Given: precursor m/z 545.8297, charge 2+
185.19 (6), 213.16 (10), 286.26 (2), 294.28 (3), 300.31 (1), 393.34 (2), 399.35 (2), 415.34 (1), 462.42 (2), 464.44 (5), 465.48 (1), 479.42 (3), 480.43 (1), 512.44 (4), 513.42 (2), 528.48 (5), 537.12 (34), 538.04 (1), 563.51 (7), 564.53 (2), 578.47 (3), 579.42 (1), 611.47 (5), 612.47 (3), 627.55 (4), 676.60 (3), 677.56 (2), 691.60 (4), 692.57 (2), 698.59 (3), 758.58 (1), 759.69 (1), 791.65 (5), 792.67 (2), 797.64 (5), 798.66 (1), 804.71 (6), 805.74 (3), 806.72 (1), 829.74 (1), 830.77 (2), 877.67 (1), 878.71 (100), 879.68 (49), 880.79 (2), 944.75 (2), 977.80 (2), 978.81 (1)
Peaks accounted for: 294.28 [y2], 464.44 [y4], 563.51 [y5], 676.60 [y6], 791.65 [y7], 878.71 [y8], 213.16 [b2], 528.48 [b5], 627.55 [b6], 698.59 [b7], 797.64 [b8], 944.75 [b9], 185.19 [a2], 537.12 [parent-H2O 2+], 465.48 [y4 13C], 564.53 [y5 13C], 792.67 [y7 13C], 798.66 [b8 13C], 879.68 [y8 13C]
Leading candidate: LVSDIVAVFK, 0.99
Precursor mass error: +1.3 ppm | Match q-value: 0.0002 | Residues whose order the peaks leave open: L1-V2

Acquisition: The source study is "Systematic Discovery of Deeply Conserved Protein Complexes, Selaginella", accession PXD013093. organism=Selaginella moellendorffii. Conditions of this sample: run type: fraction series; material: green tissue; extract: native protein extract, size exclusion chromatography; fraction: SEC fraction 04. Digestion was done with trypsin. The data come from Orbitrap Fusion Lumos. Expect fragment mass errors of up to 0.5 m/z.